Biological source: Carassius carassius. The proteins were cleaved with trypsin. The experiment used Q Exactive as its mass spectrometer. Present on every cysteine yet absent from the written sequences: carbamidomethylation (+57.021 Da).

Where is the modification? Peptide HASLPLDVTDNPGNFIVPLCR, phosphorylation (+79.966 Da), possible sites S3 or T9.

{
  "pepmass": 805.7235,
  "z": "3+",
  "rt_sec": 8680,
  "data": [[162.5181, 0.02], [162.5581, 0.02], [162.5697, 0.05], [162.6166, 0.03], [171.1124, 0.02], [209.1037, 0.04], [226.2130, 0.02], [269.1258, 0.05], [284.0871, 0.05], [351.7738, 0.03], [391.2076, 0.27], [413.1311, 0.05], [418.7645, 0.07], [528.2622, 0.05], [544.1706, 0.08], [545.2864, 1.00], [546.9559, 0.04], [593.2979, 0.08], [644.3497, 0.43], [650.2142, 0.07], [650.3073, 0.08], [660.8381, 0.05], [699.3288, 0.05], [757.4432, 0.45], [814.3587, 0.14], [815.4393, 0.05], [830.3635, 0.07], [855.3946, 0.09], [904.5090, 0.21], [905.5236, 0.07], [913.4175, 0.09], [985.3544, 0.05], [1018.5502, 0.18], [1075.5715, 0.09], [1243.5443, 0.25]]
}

What is seen for b(6) at 699.3288, b(7) at 814.3587 and b(8) at 913.4175 fits S3 and does not fit T9. site: S3 | peptide: HAS[+79.9663]LPLDVTDNPGNFIVPLCR.

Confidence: 0.99
Peak assignments: 545.29 is y(4), 644.35 is y(5), 757.44 is y(6), 904.51 is y(7), 1018.55 is y(8), 1075.57 is y(9), 209.10 is b(2), 699.33 is b(6), 814.36 is b(7), 913.42 is b(8), 1243.54 is b(11), 528.26 is y(4)-NH3, 391.21 is b(4)-H3PO4, 815.44 is b(8)-H3PO4, 269.13 is int. NPG